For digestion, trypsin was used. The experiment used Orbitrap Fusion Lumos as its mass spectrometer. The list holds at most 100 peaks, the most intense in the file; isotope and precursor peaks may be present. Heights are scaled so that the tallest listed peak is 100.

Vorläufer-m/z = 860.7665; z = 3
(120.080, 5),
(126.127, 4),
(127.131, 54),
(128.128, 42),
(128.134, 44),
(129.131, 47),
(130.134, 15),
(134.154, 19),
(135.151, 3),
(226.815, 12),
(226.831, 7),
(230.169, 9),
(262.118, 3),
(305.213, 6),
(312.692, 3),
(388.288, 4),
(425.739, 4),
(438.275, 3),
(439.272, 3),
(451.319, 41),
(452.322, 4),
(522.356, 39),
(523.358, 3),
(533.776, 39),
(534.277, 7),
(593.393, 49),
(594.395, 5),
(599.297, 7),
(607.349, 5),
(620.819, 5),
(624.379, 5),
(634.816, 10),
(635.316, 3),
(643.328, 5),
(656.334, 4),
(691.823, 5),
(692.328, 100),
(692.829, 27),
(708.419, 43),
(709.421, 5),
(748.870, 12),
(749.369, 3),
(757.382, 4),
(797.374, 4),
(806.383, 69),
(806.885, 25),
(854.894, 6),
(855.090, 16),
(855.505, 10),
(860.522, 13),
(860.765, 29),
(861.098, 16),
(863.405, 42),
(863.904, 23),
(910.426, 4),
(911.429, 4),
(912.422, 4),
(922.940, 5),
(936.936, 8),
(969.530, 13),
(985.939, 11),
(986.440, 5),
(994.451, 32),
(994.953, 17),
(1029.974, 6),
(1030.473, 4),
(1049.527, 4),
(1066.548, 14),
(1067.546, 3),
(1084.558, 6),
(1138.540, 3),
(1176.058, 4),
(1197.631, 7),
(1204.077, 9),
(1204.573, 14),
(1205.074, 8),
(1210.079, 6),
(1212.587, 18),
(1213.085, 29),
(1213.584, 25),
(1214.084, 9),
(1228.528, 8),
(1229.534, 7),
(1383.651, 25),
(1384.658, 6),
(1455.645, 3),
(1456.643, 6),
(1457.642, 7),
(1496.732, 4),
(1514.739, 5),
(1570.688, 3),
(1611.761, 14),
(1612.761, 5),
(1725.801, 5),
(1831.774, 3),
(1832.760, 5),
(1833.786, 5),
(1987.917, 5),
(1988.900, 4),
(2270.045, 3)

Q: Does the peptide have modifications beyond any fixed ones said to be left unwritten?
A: Yes, it has a TMTpro tag on the N-terminus and a TMTpro tag on K17.

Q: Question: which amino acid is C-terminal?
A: Lysine (K).

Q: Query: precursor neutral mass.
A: Neutral mass = 3 × (m/z − 1.00728) = 2579.278 Da.

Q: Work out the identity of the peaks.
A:
120.080: imm. F
126.127: reporter ion
127.131: reporter ion
128.128: reporter ion
128.134: reporter ion
129.131: reporter ion
130.134: reporter ion
134.154: reporter ion
135.151: reporter ion
262.118: internal-NF
305.213: intact tag
312.692: b2²⁺
425.739: b4²⁺
451.319: y1
452.322: y1+i
522.356: y2
523.358: y2+i
533.776: b6²⁺
534.277: b6²⁺+i
593.393: y3
594.395: y3+i
599.297: b7²⁺
607.349: b2-NH3
624.379: b2
634.816: b8²⁺
635.316: b8²⁺+i
692.328: b9²⁺
692.829: b9²⁺+i
708.419: y4
709.421: y4+i
748.870: b10²⁺
749.369: b10²⁺+i
797.374: b11-H2O²⁺
806.383: b11²⁺
806.885: b11²⁺+i
854.894: b12-NH3²⁺
855.090: precursor-NH3³⁺
860.765: precursor³⁺
861.098: precursor³⁺+i
863.405: b12²⁺
863.904: b12²⁺+i
936.936: b13²⁺
969.530: y6
985.939: b14-NH3²⁺
986.440: b14-NH3²⁺+i
994.451: b14²⁺
994.953: b14²⁺+i
1029.974: b15²⁺
1030.473: b15²⁺+i
1049.527: b6-NH3
1066.548: b6
1067.546: b6+i
1084.558: y7
1197.631: y8
1383.651: b9
1384.658: b9+i
1496.732: b10
1514.739: y11
1611.761: b11
1612.761: b11+i
1725.801: b12

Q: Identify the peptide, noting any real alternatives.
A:
1. (+304.21)-YRPETDMADLDNFDAAK(+304.21) (confidence 99%)